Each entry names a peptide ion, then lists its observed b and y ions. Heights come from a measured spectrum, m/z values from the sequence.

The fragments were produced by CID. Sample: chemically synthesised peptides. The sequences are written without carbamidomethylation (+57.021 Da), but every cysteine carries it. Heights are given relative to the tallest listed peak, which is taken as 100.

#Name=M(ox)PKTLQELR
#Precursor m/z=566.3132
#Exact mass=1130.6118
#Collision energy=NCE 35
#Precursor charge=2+
M/Z|Int.|assignment
175.1190|12|y1+
237.6227|2|b4++
245.0954|6|b2+
273.1557|1|y4++
288.2030|50|y2+
294.1647|1|b5++
329.6978|1|y5++
358.1940|1|b6++
373.1904|5|b3+
380.2216|2|y6++
417.2456|6|y3+
422.7153|6|b7++
444.2691|100|y7++
474.2381|5|b4+
479.2573|5|b8++
492.7955|17|y8++
545.3042|20|y4+
587.3221|2|b5+
658.3882|25|y5+
715.3807|2|b6+
759.4359|80|y6+
844.4233|35|b7+
887.5309|27|y7+
957.5074|22|b8+
984.5837|5|y8+

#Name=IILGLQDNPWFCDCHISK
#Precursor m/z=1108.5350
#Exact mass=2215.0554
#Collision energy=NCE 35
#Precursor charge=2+
M/Z|Int.|assignment
340.2595|3|b3+
347.2289|3|y3+
397.2809|9|b4+
484.2878|4|y4+
510.3650|16|b5+
638.4236|5|b6+
644.3185|19|y5+
675.2919|4|y10++
732.3134|9|y11++
753.4505|13|b7+
759.3454|10|y6+
789.8268|6|y12++
853.8561|4|y13++
867.4935|19|b8+
910.3982|7|y14++
919.3760|38|y7+
935.4242|3|b15++
938.9089|31|y15++
964.5462|8|b9+
991.9662|8|b16++
995.4509|69|y16++
1035.4822|31|b17++
1051.9929|6|y17++
1066.4445|58|y8+
1150.6255|6|b10+
1252.5238|17|y9+
1297.6940|11|b11+
1349.5765|100|y10+
1457.7246|4|b12+
1463.6195|42|y11+
1572.7516|11|b13+
1578.6464|31|y12+
1706.7050|10|y13+
1732.7822|4|b14+
1819.7891|2|y14+
1876.8105|6|y15+
1982.9252|7|b16+
1989.8945|1|y16+

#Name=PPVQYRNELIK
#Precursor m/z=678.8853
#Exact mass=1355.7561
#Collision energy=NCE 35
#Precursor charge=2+
M/Z|Int.|assignment
195.1128|1|b2+
260.1969|6|y2+
294.1812|5|b3+
371.2057|1|b6++
373.2809|7|y3+
386.7374|1|y6++
422.2398|5|b4+
428.2272|2|b7++
468.2691|1|y7++
492.7485|32|b8++
502.3235|2|y4+
532.2984|6|y8++
549.2905|80|b9++
581.8326|7|y9++
585.3031|3|b5+
605.8326|100|b10++
616.3665|6|y5+
630.3589|98|y10++
741.4042|4|b6+
772.4676|4|y6+
855.4471|3|b7+
935.5309|11|y7+
984.4897|15|b8+
1063.5895|10|y8+
1097.5739|25|b9+
1162.6578|8|y9+
1210.6578|25|b10+
1259.7107|6|y10+

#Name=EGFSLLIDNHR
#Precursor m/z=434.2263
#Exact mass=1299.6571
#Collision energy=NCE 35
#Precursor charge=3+
M/Z|Int.|assignment
175.1190|3|y1+
187.0713|5|b2+
213.6140|9|y3++
271.1275|5|y4++
312.1779|4|y2+
327.6695|22|y5++
334.1397|2|b3+
384.2116|40|y6++
440.7536|12|y7++
484.2696|100|y8++
534.2559|6|b5+
541.2477|20|y4+
557.8038|31|y9++
563.7800|2|b10++
586.3146|56|y10++
647.3399|10|b6+
654.3318|13|y5+
760.4240|1|b7+
767.4158|1|y6+
875.4509|2|b8+

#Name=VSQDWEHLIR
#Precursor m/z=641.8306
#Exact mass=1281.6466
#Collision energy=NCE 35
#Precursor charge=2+
M/Z|Int.|assignment
187.1077|1|b2+
288.2030|15|y2+
315.1663|2|b3+
334.1979|1|y5++
401.2871|20|y3+
427.2376|5|y6++
430.1932|13|b4+
441.6907|1|b7++
484.7511|7|y7++
498.2327|1|b8++
538.3460|47|y4+
548.7803|43|y8++
554.7747|2|b9++
592.2964|100|y9++
616.2725|5|b5+
667.3886|40|y5+
745.3151|6|b6+
853.4679|52|y6+
882.3741|13|b7+
968.4948|45|y7+
995.4581|19|b8+
1096.5535|11|y8+
1108.5422|24|b9+
1183.5854|2|y9+

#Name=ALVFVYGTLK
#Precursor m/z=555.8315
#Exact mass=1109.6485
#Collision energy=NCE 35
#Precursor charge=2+
M/Z|Int.|assignment
185.1284|18|b2+
260.1969|2|y2+
284.1969|26|b3+
291.1683|1|y5++
340.7025|1|y6++
361.2445|7|y3+
414.2367|1|y7++
418.2660|21|y4+
431.2653|12|b4+
463.7709|50|y8++
520.3130|2|y9++
530.3337|27|b5+
581.3293|41|y5+
680.3978|34|y6+
693.3970|16|b6+
750.4185|7|b7+
827.4662|100|y7+
851.4662|2|b8+
926.5346|58|y8+
964.5502|2|b9+
1039.6187|1|y9+

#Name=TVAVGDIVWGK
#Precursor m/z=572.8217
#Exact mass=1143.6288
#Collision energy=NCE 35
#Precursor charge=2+
M/Z|Int.|assignment
201.1234|22|b2+
204.1343|4|y2+
272.1605|16|b3+
359.2001|1|y6++
371.2289|19|b4+
390.2136|17|y3+
428.2504|3|b5+
437.2451|1|y8++
472.7636|11|y9++
489.2820|7|y4+
522.2979|1|y10++
543.2773|1|b6+
602.3661|2|y5+
656.3614|4|b7+
717.3930|8|y6+
755.4298|11|b8+
774.4145|58|y7+
873.4828|23|y8+
941.5091|7|b9+
944.5200|100|y9+
998.5306|1|b10+

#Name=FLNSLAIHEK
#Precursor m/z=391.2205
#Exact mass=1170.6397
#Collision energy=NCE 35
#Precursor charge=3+
M/Z|Int.|assignment
147.1128|1|y1+
207.1108|1|y3++
261.1598|13|b2+
263.6528|2|y4++
276.1554|2|y2+
299.1714|3|y5++
355.7134|1|y6++
375.2027|1|b3+
399.2294|3|y7++
413.2143|4|y3+
456.2509|100|y8++
462.2347|3|b4+
512.7929|25|y9++
513.2744|25|b9++
526.2984|6|y4+
575.3188|1|b5+
597.3355|12|y5+
646.3559|1|b6+
710.4196|4|y6+
759.4399|1|b7+
797.4516|1|y7+
896.4988|1|b8+
911.4945|1|y8+

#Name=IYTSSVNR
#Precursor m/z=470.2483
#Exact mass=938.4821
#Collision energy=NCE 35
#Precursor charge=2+
M/Z|Int.|assignment
175.1190|1|y1+
238.1348|1|y4++
277.1547|42|b2+
289.1619|3|y2+
332.1747|1|y6++
378.2024|11|b3+
388.2303|6|y3+
413.7063|2|y7++
465.2344|1|b4+
475.2623|1|y4+
552.2664|2|b5+
562.2944|15|y5+
651.3348|1|b6+
663.3420|100|y6+
765.3777|1|b7+
826.4053|4|y7+

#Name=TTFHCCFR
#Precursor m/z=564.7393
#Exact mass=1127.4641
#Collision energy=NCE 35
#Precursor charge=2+
M/Z|Int.|assignment
175.1190|4|y1+
203.1026|3|b2+
244.1186|1|b4++
322.1874|3|y2+
324.1339|1|b5++
350.1711|1|b3+
390.1574|44|y5++
404.1493|1|b6++
463.6916|100|y6++
477.6835|1|b7++
482.2180|12|y3+
487.2299|16|b4+
514.2155|19|y7++
642.2487|61|y4+
647.2606|4|b5+
779.3076|51|y5+
807.2913|3|b6+
926.3760|26|y6+
954.3597|5|b7+
1027.4237|1|y7+

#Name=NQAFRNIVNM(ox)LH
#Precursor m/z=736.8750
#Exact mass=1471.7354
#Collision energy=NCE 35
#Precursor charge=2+
M/Z|Int.|assignment
243.1088|5|b2+
269.1608|10|y2+
314.1459|7|b3+
366.1828|1|b6++
416.1962|9|y3+
461.2143|6|b4+
472.2591|4|b8++
506.7715|2|y8++
529.2805|9|b9++
530.2391|34|y4+
580.3057|5|y9++
602.7982|29|b10++
615.8242|12|y10++
617.3154|12|b5+
629.3076|21|y5+
659.3403|11|b11++
679.8535|11|y11++
731.3583|1|b6+
742.3916|2|y6+
844.4424|36|b7+
856.4346|8|y7+
943.5108|83|b8+
1012.5356|8|y8+
1057.5537|29|b9+
1159.6041|4|y9+
1204.5891|21|b10+
1230.6412|5|y10+
1317.6732|100|b11+
1358.6997|1|y11+